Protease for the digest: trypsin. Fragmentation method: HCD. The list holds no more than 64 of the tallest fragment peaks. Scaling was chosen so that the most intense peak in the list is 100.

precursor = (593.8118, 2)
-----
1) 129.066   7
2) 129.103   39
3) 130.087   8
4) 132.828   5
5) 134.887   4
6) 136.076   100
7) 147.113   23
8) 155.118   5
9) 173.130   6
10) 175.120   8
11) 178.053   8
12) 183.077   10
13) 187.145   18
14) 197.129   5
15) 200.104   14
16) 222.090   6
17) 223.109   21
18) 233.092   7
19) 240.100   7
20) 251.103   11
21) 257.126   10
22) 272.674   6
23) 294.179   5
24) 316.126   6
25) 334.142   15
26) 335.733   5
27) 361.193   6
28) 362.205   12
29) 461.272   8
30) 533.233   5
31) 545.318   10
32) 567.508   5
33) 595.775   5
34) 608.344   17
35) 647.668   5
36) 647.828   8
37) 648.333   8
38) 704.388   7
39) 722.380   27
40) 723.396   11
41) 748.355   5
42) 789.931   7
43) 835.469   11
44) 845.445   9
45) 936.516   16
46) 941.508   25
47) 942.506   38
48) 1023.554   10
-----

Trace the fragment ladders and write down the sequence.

Given a precursor m/z of 593.8118 and a charge of 2+, the neutral mass equals 1185.609 Da.

y ions read from the C-terminal end; the starting point is water plus a proton (19.018):
y1 147.113: +128.095 = K
y3 362.205: +215.092 = a gap consistent with N + T, or Q + S
y4 461.272: +99.067 = V
y5 608.344: +147.072 = F
y6 722.380: +114.036 = N
y7 835.469: +113.089 = L/I
y8 936.516: +101.047 = T
y9 1023.554: +87.038 = S
From the final y ion to the whole peptide (MH+): 163.06 = Y

That gives YSTLNFV<gap 215.092>K; these steps do not settle the rest. L is written for L/I.

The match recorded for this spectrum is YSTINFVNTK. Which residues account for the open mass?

The gap of 215.092 is NT, calculated 215.091.
Calculated mass 1185.603 Da; observed 1185.609 Da.

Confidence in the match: 0.99
Peaks accounted for:
| m/z | ion |
|---|---|
| 136.076 | immonium Y |
| 129.103 | y1-H2O |
| 722.380 | y6 |
| 147.113 | y1 |
| 223.109 | a2 |
| 608.344 | y5 |
| 936.516 | y8 |
| 334.142 | b3-H2O |
| 362.205 | y3 |
| 251.103 | b2 |
| 835.469 | y7 |
| 1023.554 | y9 |
| 461.272 | y4 |
| 130.087 | y1-NH3 |
| 233.092 | b2-H2O |